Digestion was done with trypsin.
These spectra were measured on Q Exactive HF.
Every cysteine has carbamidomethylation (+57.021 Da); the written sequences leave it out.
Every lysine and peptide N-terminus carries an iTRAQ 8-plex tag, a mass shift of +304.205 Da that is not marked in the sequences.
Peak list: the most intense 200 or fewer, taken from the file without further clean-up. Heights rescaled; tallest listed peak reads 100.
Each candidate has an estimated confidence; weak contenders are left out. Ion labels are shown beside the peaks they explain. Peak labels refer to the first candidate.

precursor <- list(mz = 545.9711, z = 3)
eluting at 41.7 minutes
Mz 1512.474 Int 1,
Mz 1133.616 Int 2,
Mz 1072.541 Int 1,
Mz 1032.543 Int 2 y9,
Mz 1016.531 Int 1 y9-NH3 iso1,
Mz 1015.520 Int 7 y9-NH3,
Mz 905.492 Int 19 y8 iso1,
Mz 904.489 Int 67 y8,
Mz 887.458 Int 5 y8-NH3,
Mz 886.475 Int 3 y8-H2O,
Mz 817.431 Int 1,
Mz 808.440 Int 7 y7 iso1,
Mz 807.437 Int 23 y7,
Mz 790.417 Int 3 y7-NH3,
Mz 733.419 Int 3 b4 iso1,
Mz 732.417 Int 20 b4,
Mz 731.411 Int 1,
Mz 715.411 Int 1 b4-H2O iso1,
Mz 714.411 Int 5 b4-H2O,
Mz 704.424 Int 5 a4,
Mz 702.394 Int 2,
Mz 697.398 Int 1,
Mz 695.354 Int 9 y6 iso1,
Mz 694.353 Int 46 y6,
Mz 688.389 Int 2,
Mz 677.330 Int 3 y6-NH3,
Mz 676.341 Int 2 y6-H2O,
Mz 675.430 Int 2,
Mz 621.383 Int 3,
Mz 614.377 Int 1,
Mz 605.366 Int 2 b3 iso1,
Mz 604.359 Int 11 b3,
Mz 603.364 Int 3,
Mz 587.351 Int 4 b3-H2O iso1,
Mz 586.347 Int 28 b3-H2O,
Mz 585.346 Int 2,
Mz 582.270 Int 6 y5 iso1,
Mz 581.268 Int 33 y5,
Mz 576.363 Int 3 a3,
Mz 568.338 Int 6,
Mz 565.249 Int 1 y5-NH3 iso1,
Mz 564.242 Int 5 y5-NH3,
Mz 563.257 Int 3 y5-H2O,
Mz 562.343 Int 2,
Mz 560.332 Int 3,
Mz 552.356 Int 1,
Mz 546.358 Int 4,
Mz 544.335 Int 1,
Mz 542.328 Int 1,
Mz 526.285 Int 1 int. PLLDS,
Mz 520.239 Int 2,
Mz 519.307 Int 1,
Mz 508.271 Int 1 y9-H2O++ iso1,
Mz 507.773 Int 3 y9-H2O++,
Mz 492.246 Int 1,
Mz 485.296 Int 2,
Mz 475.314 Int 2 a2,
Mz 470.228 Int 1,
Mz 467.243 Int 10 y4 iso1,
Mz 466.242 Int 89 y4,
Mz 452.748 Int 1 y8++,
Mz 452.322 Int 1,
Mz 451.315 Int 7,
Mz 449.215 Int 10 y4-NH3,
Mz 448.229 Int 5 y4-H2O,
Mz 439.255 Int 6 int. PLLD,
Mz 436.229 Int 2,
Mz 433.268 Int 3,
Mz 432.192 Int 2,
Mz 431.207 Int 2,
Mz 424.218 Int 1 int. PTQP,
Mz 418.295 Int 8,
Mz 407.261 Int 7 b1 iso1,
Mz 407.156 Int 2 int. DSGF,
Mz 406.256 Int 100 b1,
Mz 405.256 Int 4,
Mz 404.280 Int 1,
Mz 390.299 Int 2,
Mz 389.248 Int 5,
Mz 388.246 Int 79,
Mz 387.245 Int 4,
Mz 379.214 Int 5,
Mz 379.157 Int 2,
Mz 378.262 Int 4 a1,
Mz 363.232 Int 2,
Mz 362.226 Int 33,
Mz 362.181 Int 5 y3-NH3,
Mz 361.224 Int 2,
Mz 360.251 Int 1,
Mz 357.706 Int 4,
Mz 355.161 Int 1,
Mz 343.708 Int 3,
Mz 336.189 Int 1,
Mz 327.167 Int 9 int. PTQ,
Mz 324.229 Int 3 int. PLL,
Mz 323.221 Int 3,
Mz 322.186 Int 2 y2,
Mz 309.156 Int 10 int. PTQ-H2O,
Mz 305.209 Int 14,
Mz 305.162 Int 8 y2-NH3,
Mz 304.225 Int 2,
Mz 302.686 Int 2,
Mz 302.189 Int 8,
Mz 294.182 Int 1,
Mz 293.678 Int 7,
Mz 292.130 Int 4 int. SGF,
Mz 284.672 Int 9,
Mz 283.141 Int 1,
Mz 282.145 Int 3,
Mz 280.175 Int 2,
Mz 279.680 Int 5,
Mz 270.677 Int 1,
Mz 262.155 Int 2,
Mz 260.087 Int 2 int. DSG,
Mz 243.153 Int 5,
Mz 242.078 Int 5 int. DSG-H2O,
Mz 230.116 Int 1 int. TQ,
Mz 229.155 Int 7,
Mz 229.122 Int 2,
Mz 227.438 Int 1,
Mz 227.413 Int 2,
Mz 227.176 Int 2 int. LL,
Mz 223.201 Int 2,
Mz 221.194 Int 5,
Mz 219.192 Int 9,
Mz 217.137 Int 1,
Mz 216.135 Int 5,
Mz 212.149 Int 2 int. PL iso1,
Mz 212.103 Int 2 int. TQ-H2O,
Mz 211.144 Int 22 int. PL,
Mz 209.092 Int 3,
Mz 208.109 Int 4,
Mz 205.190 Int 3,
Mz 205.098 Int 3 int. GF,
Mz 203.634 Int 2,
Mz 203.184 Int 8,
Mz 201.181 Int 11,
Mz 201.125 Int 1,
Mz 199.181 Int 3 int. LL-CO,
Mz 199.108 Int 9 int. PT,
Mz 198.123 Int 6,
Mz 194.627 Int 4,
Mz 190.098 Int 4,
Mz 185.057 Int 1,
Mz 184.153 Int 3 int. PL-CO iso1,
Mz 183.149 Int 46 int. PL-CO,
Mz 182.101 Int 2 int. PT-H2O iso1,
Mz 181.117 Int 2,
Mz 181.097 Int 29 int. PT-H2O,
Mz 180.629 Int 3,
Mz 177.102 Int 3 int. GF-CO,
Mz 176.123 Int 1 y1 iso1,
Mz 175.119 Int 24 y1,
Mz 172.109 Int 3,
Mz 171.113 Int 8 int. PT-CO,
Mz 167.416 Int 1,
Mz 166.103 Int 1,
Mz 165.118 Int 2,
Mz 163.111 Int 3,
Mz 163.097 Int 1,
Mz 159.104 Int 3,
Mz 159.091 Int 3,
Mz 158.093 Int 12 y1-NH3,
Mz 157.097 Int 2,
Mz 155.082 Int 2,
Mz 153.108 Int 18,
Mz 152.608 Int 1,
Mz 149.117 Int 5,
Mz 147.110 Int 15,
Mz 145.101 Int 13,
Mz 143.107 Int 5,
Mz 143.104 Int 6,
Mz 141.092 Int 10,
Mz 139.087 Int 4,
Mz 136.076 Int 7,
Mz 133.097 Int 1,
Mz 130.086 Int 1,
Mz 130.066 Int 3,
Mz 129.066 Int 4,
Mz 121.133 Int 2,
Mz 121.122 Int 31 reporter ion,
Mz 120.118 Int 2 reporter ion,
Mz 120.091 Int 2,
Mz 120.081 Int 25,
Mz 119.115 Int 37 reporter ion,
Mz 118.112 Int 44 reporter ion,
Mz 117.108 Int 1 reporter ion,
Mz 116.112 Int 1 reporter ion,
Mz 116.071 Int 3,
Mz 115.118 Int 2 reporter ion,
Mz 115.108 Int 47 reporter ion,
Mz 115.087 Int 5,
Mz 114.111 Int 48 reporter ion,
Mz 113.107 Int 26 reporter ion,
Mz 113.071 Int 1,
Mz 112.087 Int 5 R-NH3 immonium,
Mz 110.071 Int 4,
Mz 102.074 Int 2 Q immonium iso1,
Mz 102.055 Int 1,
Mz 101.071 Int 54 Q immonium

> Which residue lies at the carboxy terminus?
The residue is arginine (R).

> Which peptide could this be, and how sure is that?
TPTQPLLDSGFR (firm, 99%)

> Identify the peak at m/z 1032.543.
Assignment for m/z 1032.543: y9, i.e. the last 9 residues (QPLLDSGFR), charge 1+.

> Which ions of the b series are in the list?
b1, b3 and b4.

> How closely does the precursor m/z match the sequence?
The calculated m/z is 545.9718, so the error is -1.2 ppm.